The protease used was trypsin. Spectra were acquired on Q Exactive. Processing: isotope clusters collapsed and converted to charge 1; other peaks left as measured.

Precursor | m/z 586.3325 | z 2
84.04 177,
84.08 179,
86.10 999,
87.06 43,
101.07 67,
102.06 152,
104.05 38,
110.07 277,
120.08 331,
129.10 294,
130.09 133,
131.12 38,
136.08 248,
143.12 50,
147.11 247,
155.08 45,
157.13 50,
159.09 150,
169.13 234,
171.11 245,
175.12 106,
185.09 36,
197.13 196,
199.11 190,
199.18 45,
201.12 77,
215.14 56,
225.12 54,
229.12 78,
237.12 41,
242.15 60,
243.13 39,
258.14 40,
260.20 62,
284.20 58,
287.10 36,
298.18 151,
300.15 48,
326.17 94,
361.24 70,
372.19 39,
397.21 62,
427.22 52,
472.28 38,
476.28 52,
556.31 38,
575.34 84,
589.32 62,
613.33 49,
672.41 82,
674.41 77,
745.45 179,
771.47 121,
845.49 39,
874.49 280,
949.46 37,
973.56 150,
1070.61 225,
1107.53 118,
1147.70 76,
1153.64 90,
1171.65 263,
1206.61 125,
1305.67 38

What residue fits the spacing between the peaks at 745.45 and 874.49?
With a residue mass of 129.04, glutamate (E) matches the gap of 129.04.

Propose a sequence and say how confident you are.
TPVEAVVDTIK, almost certain, 99%

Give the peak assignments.
86.10 [imm. L/I], 129.10 [y1-H2O], 874.49 [y8], 1171.65 [prec], 147.11 [y1], 171.11 [a2], 169.13 [int. PV-CO], 1070.61 [y10], 197.13 [int. PV], 199.11 [b2], 84.08 [imm. K-NH3], 745.45 [y7], 84.04 [imm. E-H2O], 102.06 [imm. E], 298.18 [b3], 973.56 [y9], 130.09 [y1-NH3], 326.17 [int. PVE], 575.34 [y5], 229.12 [int. VE], 201.12 [int. VE-CO], 674.41 [y6], 361.24 [y3], 260.20 [y2], 397.21 [int. PVEA], 215.14 [int. TI], 427.22 [b4], 476.28 [y4], 300.15 [int. VEA]

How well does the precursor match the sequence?
The m/z calculates to 586.3321, so the error is +0.7 ppm.

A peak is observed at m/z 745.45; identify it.
m/z 745.45: y7, the last 7 residues (AVVDTIK), charge 1+.

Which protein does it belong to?
Nudix hydrolase domain-containing protein (NEMVEDRAFT_v1g125165, A7SNP6), residues 225 to 235.

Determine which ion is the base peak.
Ion: imm. L/I. m/z: 86.10. Corresponds to the immonium ion of leucine or isoleucine.